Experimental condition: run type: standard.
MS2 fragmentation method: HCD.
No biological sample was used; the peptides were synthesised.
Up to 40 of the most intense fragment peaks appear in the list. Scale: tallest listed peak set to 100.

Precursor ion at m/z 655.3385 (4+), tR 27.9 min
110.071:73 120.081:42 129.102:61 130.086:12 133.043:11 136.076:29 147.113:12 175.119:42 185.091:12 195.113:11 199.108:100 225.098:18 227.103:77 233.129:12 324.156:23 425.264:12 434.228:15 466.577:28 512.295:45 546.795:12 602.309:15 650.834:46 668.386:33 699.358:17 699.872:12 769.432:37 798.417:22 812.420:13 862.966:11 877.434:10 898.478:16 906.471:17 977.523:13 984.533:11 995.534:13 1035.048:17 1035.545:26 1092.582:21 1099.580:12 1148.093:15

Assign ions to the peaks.
110.071 is imm. H, 175.119 is y1, 195.113 is internal PP, 199.108 is a2, 225.098 is internal SH, 227.103 is b2, 324.156 is b3, 425.264 is y3, 434.228 is b12+++, 466.577 is b13+++, 512.295 is y4, 546.795 is y10++, 602.309 is y11-H2O++, 650.834 is b12++, 668.386 is y6, 699.358 is b13++, 769.432 is y7, 812.420 is b15++, 862.966 is y15++, 898.478 is y8, 906.471 is y16++, 977.523 is y9-H2O, 984.533 is y18++, 995.534 is y9, 1035.048 is y19++, 1035.545 is y19++ isotope, 1092.582 is y10, 1099.580 is y20++, 1148.093 is y21++

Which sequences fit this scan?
{"PEPPETGVSHLRPEPPETGVSHIR": "confident"}

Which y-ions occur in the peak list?
y1, y3, y4, y6, y7, y8, y9, y10, y15, y16, y18, y19, y20 and y21.

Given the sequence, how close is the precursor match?
The error is 0.0 ppm relative to the theoretical m/z of 655.3385.

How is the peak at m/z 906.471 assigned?
m/z 906.471 is y16++: the last 16 residues (SHLRPEPPETGVSHIR), charge 2+.

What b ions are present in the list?
b2, b3, b12, b13 and b15.